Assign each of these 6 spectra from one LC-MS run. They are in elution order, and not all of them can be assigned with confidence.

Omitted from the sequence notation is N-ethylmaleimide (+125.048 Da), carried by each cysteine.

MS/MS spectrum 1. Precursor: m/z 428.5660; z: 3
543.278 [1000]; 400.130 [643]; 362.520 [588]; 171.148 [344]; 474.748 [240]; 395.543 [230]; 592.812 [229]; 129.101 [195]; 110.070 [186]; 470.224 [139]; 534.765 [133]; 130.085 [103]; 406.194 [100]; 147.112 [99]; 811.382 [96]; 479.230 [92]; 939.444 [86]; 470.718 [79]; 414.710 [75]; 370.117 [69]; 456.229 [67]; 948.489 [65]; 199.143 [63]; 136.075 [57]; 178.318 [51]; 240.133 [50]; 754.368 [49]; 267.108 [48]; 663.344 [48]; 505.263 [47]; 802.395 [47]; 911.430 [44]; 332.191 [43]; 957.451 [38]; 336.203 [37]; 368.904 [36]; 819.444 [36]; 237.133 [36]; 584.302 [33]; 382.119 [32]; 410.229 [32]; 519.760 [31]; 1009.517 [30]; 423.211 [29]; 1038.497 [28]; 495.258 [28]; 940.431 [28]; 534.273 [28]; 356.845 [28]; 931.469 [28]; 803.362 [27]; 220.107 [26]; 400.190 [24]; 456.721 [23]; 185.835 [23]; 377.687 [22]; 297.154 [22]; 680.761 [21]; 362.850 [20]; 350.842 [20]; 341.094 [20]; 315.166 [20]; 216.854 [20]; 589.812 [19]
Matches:
* VVHERPAYGQK (prob. 0.99)
Mods: none
Calculated monoisotopic mass: 1282.6782 Da
Measured neutral mass: 1282.676 Da
Marked peaks:
543.278 [1000] y9++; 400.130 [643] ?; 362.520 [588] y9+++; 171.148 [344] a2; 474.748 [240] y8++; 395.543 [230] y10+++; 592.812 [229] y10++; 129.101 [195] y1-H2O; 110.070 [186] imm H; 470.224 [139] ?; 534.765 [133] y9-NH3++; 130.085 [103] y1-NH3; 406.194 [100] ?; 147.112 [99] y1; 811.382 [96] ?; 479.230 [92] ?; 939.444 [86] ?; 470.718 [79] ?; 414.710 [75] ?; 370.117 [69] ?; 456.229 [67] ?; 948.489 [65] y8; 199.143 [63] b2; 136.075 [57] imm Y; 178.318 [51] ?; 240.133 [50] ?; 754.368 [49] ?; 267.108 [48] internal HE; 663.344 [48] y6; 505.263 [47] b9++; 802.395 [47] ?; 911.430 [44] ?; 332.191 [43] y3; 957.451 [38] ?; 336.203 [37] b3; 368.904 [36] ?; 819.444 [36] y7; 237.133 [36] internal VH; 584.302 [33] y10-NH3++; 382.119 [32] ?; 410.229 [32] y7++; 519.760 [31] ?; 1009.517 [30] b9; 423.211 [29] internal HER; 1038.497 [28] ?; 495.258 [28] y4; 940.431 [28] ?; 534.273 [28] y9-H2O++; 356.845 [28] ?; 931.469 [28] y8-NH3; 803.362 [27] ?; 220.107 [26] ?; 400.190 [24] ?; 456.721 [23] ?; 185.835 [23] ?; 377.687 [22] ?; 297.154 [22] ?; 680.761 [21] ?; 362.850 [20] ?; 350.842 [20] ?; 341.094 [20] ?; 315.166 [20] y3-NH3; 216.854 [20] ?; 589.812 [19] ?

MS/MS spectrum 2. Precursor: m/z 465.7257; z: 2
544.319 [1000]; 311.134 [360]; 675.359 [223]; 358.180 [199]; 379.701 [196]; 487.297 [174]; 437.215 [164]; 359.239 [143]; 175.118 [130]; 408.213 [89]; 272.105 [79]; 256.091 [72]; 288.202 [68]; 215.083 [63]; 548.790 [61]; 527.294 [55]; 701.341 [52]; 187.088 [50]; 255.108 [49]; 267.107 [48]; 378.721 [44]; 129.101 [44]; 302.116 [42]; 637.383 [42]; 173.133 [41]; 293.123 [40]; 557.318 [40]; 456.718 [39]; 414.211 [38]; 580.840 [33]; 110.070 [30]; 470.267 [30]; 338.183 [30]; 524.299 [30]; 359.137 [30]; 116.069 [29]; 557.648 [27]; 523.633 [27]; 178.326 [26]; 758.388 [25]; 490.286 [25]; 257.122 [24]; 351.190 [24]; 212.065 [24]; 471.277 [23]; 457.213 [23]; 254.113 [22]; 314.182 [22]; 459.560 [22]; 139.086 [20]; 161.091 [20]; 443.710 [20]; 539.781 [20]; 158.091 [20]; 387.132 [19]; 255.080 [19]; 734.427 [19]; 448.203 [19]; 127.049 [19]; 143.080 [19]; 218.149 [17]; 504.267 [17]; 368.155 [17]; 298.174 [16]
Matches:
* GDT(-18.01)MGQALR (prob. 0.80)
* GD(-18.01)TMGQALR (prob. 0.10)
The fragments leave the site open.
Measured neutral mass: 929.437 Da
Marked peaks for the leading candidate:
544.319 [1000] y5; 311.134 [360] ?; 675.359 [223] y6; 358.180 [199] ?; 379.701 [196] y7++; 487.297 [174] y4; 437.215 [164] y8++; 359.239 [143] y3; 175.118 [130] y1; 408.213 [89] ?; 272.105 [79] internal T(-18.01)MG; 256.091 [72] b3; 288.202 [68] y2; 215.083 [63] internal T(-18.01)M; 548.790 [61] ?; 527.294 [55] y5-NH3; 701.341 [52] ?; 187.088 [50] internal T(-18.01)M-CO; 255.108 [49] ?; 267.107 [48] ?; 378.721 [44] ?; 129.101 [44] ?; 302.116 [42] ?; 637.383 [42] ?; 173.133 [41] ?; 293.123 [40] ?; 557.318 [40] ?; 456.718 [39] p-H2O++; 414.211 [38] ?; 580.840 [33] ?; 110.070 [30] ?; 470.267 [30] y4-NH3; 338.183 [30] y6++; 524.299 [30] ?; 359.137 [30] a4; 116.069 [29] ?; 557.648 [27] ?; 523.633 [27] ?; 178.326 [26] ?; 758.388 [25] y7; 490.286 [25] ?; 257.122 [24] internal GQA; 351.190 [24] ?; 212.065 [24] ?; 471.277 [23] ?; 457.213 [23] p-NH3++; 254.113 [22] ?; 314.182 [22] ?; 459.560 [22] ?; 139.086 [20] ?; 161.091 [20] ?; 443.710 [20] ?; 539.781 [20] ?; 158.091 [20] y1-NH3; 387.132 [19] b4; 255.080 [19] ?; 734.427 [19] ?; 448.203 [19] ?; 127.049 [19] ?; 143.080 [19] ?; 218.149 [17] ?; 504.267 [17] ?; 368.155 [17] ?; 298.174 [16] ?

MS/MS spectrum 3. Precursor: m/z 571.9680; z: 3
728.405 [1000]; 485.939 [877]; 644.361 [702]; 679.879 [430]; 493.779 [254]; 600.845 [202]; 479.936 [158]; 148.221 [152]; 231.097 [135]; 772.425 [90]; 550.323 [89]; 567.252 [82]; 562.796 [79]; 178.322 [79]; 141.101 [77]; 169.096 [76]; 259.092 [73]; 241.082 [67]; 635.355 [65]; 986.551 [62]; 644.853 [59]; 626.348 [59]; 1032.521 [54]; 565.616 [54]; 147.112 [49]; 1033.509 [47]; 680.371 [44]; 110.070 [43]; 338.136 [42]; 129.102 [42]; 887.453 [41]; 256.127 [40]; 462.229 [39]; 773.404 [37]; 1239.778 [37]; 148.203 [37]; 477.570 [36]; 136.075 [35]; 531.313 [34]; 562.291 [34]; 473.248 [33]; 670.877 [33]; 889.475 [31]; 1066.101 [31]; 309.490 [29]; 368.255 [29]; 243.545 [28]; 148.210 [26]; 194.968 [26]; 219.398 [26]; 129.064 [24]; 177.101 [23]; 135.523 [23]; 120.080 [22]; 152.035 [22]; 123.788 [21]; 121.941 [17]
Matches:
* EEPASTLPVYAQRPR (prob. 0.90)
Mods: none
Calculated monoisotopic mass: 1712.8846 Da
Measured neutral mass: 1712.882 Da
Marked peaks:
728.405 [1000] y13++; 485.939 [877] y13+++; 644.361 [702] y11++; 679.879 [430] y12++; 493.779 [254] y8++; 600.845 [202] y10++; 479.936 [158] ?; 148.221 [152] ?; 231.097 [135] a2; 772.425 [90] ?; 550.323 [89] y9++; 567.252 [82] ?; 562.796 [79] ?; 178.322 [79] ?; 141.101 [77] internal PA-CO; 169.096 [76] internal PA; 259.092 [73] b2; 241.082 [67] b2-H2O; 635.355 [65] y11-H2O++; 986.551 [62] y8; 644.853 [59] ?; 626.348 [59] ?; 1032.521 [54] ?; 565.616 [54] ?; 147.112 [49] ?; 1033.509 [47] ?; 680.371 [44] ?; 110.070 [43] ?; 338.136 [42] b3-H2O; 129.102 [42] ?; 887.453 [41] ?; 256.127 [40] internal PAS; 462.229 [39] ?; 773.404 [37] y6-NH3; 1239.778 [37] ?; 148.203 [37] ?; 477.570 [36] ?; 136.075 [35] imm Y; 531.313 [34] ?; 562.291 [34] ?; 473.248 [33] ?; 670.877 [33] y12-H2O++; 889.475 [31] ?; 1066.101 [31] ?; 309.490 [29] ?; 368.255 [29] ?; 243.545 [28] ?; 148.210 [26] ?; 194.968 [26] ?; 219.398 [26] ?; 129.064 [24] ?; 177.101 [23] ?; 135.523 [23] ?; 120.080 [22] ?; 152.035 [22] ?; 123.788 [21] ?; 121.941 [17] ?

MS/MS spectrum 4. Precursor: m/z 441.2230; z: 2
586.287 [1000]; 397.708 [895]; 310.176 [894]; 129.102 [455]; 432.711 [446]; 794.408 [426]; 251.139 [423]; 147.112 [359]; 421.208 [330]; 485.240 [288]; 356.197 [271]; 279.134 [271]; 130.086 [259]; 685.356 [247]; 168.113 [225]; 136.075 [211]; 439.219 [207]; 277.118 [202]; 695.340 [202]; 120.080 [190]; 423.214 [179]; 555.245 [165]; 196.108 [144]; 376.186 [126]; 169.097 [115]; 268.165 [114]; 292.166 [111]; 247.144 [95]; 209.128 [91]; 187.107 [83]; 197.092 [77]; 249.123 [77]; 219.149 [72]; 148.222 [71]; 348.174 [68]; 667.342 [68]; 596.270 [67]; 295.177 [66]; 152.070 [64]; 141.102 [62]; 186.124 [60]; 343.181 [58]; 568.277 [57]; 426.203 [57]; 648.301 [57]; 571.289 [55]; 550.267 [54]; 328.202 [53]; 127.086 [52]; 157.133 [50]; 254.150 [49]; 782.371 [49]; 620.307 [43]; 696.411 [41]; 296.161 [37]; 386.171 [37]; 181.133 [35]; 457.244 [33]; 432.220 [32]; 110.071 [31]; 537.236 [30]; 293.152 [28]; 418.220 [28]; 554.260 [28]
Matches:
* N(-17.03)VVFEYK (prob. 0.75)
Measured neutral mass: 880.431 Da
Marked peaks:
586.287 [1000] y4; 397.708 [895] ?; 310.176 [894] y2; 129.102 [455] y1-H2O; 432.711 [446] p-NH3++; 794.408 [426] ?; 251.139 [423] ?; 147.112 [359] y1; 421.208 [330] y3-H2O; 485.240 [288] ?; 356.197 [271] ?; 279.134 [271] b3-NH3; 130.086 [259] y1-NH3; 685.356 [247] y5; 168.113 [225] ?; 136.075 [211] imm Y; 439.219 [207] y3; 277.118 [202] internal FE; 695.340 [202] ?; 120.080 [190] imm F; 423.214 [179] ?; 555.245 [165] b5-NH3; 196.108 [144] ?; 376.186 [126] internal VFE; 169.097 [115] a2; 268.165 [114] a3; 292.166 [111] y2-H2O; 247.144 [95] internal VF; 209.128 [91] ?; 187.107 [83] ?; 197.092 [77] b2; 249.123 [77] internal FE-CO; 219.149 [72] internal VF-CO; 148.222 [71] ?; 348.174 [68] ?; 667.342 [68] y5-H2O; 596.270 [67] ?; 295.177 [66] ?; 152.070 [64] ?; 141.102 [62] ?; 186.124 [60] ?; 343.181 [58] y5++; 568.277 [57] y4-H2O; 426.203 [57] b4-NH3; 648.301 [57] ?; 571.289 [55] ?; 550.267 [54] ?; 328.202 [53] ?; 127.086 [52] ?; 157.133 [50] ?; 254.150 [49] ?; 782.371 [49] ?; 620.307 [43] ?; 696.411 [41] ?; 296.161 [37] b3; 386.171 [37] ?; 181.133 [35] ?; 457.244 [33] ?; 432.220 [32] p-H2O++; 110.071 [31] ?; 537.236 [30] ?; 293.152 [28] y2-NH3; 418.220 [28] ?; 554.260 [28] b5-H2O

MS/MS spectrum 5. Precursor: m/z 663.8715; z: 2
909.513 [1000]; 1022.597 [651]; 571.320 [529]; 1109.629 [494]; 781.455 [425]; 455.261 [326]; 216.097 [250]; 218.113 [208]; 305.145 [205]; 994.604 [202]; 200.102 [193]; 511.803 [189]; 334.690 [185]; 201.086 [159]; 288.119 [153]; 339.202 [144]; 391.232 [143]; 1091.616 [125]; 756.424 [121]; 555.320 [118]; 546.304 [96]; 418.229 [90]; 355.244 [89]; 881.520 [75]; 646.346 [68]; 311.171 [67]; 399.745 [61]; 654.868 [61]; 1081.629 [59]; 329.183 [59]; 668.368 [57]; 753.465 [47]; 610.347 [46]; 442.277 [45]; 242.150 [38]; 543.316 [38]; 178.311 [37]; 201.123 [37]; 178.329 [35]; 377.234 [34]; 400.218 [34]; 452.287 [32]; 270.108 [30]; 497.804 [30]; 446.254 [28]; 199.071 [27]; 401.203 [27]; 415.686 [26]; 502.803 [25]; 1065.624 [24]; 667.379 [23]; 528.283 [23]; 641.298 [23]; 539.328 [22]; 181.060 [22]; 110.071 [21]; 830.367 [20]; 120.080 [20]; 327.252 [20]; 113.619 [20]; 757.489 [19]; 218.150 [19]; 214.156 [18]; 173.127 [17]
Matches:
* RVVSEPLQLSQA (prob. 0.99)
Mods: none
Calculated monoisotopic mass: 1325.7303 Da
Measured neutral mass: 1325.728 Da
Marked peaks:
909.513 [1000] b8; 1022.597 [651] b9; 571.320 [529] b5; 1109.629 [494] b10; 781.455 [425] b7; 455.261 [326] b8++; 216.097 [250] internal SQ; 218.113 [208] y2; 305.145 [205] y3; 994.604 [202] a9; 200.102 [193] y2-H2O; 511.803 [189] b9++; 334.690 [185] b6++; 201.086 [159] y2-NH3; 288.119 [153] y3-NH3; 339.202 [144] internal PLQ; 391.232 [143] b7++; 1091.616 [125] b10-H2O; 756.424 [121] y7; 555.320 [118] b10++; 546.304 [96] ?; 418.229 [90] y4; 355.244 [89] b3; 881.520 [75] a8; 646.346 [68] ?; 311.171 [67] internal QLS-H2O; 399.745 [61] ?; 654.868 [61] p-H2O++; 1081.629 [59] a10; 329.183 [59] internal QLS; 668.368 [57] b6; 753.465 [47] a7; 610.347 [46] b11-H2O++; 442.277 [45] b4; 242.150 [38] internal LQ; 543.316 [38] ?; 178.311 [37] ?; 201.123 [37] internal LS; 178.329 [35] ?; 377.234 [34] ?; 400.218 [34] y4-H2O; 452.287 [32] internal PLQL; 270.108 [30] ?; 497.804 [30] ?; 446.254 [28] b8-H2O++; 199.071 [27] ?; 401.203 [27] y4-NH3; 415.686 [26] ?; 502.803 [25] ?; 1065.624 [24] ?; 667.379 [23] internal PLQLSQ; 528.283 [23] ?; 641.298 [23] ?; 539.328 [22] ?; 181.060 [22] ?; 110.071 [21] ?; 830.367 [20] ?; 120.080 [20] ?; 327.252 [20] a3; 113.619 [20] ?; 757.489 [19] ?; 218.150 [19] ?; 214.156 [18] internal LQ-CO; 173.127 [17] internal LS-CO

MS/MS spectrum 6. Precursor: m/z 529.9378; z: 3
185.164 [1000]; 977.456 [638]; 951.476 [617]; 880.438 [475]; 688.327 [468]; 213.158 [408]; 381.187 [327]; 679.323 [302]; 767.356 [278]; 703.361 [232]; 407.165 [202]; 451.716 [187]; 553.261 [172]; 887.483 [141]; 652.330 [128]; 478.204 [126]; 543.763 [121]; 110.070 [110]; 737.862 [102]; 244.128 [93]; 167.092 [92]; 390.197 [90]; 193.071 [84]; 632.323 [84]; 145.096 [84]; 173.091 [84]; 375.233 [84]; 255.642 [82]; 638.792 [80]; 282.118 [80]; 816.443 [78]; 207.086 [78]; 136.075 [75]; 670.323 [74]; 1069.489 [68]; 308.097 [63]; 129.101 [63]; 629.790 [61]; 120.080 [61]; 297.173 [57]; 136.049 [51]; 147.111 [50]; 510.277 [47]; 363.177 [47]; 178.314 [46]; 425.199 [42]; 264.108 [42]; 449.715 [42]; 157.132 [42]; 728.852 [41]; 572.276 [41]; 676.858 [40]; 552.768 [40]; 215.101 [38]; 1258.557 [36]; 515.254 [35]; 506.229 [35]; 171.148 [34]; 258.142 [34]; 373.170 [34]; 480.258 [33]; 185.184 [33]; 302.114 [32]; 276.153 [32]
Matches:
* LVVDGH(+15.99)AIDVYNEK (prob. 0.90)
Mods: oxidation on H6
Calculated monoisotopic mass: 1586.7940 Da
Measured neutral mass: 1586.792 Da
Marked peaks:
185.164 [1000] a2; 977.456 [638] ?; 951.476 [617] y8; 880.438 [475] y7; 688.327 [468] y12++; 213.158 [408] b2; 381.187 [327] ?; 679.323 [302] y12-H2O++; 767.356 [278] y6; 703.361 [232] ?; 407.165 [202] ?; 451.716 [187] ?; 553.261 [172] y4; 887.483 [141] ?; 652.330 [128] y5; 478.204 [126] ?; 543.763 [121] y9-H2O++; 110.070 [110] imm H; 737.862 [102] y13++; 244.128 [93] ?; 167.092 [92] ?; 390.197 [90] y3; 193.071 [84] ?; 632.323 [84] ?; 145.096 [84] ?; 173.091 [84] ?; 375.233 [84] ?; 255.642 [82] ?; 638.792 [80] y11++; 282.118 [80] internal GH(+15.99)A; 816.443 [78] ?; 207.086 [78] ?; 136.075 [75] imm Y; 670.323 [74] ?; 1069.489 [68] ?; 308.097 [63] ?; 129.101 [63] y1-H2O; 629.790 [61] y11-H2O++; 120.080 [61] ?; 297.173 [57] ?; 136.049 [51] ?; 147.111 [50] y1; 510.277 [47] ?; 363.177 [47] ?; 178.314 [46] ?; 425.199 [42] ?; 264.108 [42] ?; 449.715 [42] ?; 157.132 [42] ?; 728.852 [41] y13-H2O++; 572.276 [41] y10-H2O++; 676.858 [40] ?; 552.768 [40] y9++; 215.101 [38] internal VD; 1258.557 [36] y11-H2O; 515.254 [35] ?; 506.229 [35] ?; 171.148 [34] ?; 258.142 [34] y2-H2O; 373.170 [34] y3-NH3; 480.258 [33] ?; 185.184 [33] ?; 302.114 [32] ?; 276.153 [32] y2

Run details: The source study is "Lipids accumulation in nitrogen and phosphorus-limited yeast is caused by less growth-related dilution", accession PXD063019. The study covers Yarrowia lipolytica and Rhodotorula toruloides. The sample: strain: IFO0880; material: cells; method: label-free data-dependent acquisition, Orbitrap Fusion Lumos. Proteins were proteolysed with trypsin. MS/MS fragmentation: HCD.